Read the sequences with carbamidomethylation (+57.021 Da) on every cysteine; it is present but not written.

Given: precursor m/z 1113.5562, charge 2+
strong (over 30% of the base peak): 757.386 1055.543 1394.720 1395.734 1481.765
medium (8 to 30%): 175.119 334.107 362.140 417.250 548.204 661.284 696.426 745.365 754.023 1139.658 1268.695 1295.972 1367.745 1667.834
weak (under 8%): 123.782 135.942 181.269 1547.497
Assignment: SLTGEAWSPLEGQLPQDLER (confidence 90%)
Modified residues: none; Molecular formula: C97H152N26O34; Theoretical neutral mass: 2225.0964 Da; Precursor error: +0.6 ppm; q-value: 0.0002; From protein: Spectrin beta chain, non-erythrocytic 1 isoform X1 (LOC113507246, A0A7E5WZP3); Location: 388-407; Precursor neutral mass: 2225.098 Da; Residues whose order the peaks leave open: S1-A6, P9-E11, G12-L14, P15-D17, L18-E19
Fragment matches: 175.12 [y1]; 417.25 [y3]; 745.37 [b7]; 757.39 [y6]; 1055.54 [y9]; 1394.72 [y12]; 1395.73 [y12 iso1]; 1481.77 [y13]; 1667.83 [y14]

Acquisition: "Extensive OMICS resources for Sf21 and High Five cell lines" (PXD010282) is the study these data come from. The study covers Spodoptera frugiperda and Trichoplusia ni. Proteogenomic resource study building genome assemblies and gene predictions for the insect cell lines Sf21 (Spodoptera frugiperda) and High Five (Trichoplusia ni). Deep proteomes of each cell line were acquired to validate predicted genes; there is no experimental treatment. Sample details: strain: High Five; material: cells; extract: tryptic peptides, high pH reversed-phase prefractionated; method: MaxQuant Andromeda peak list, HCD FTMS. The digest was prepared with trypsin. The peak lists were processed by MaxQuant, which moves fragments of known charge to their 1+ m/z.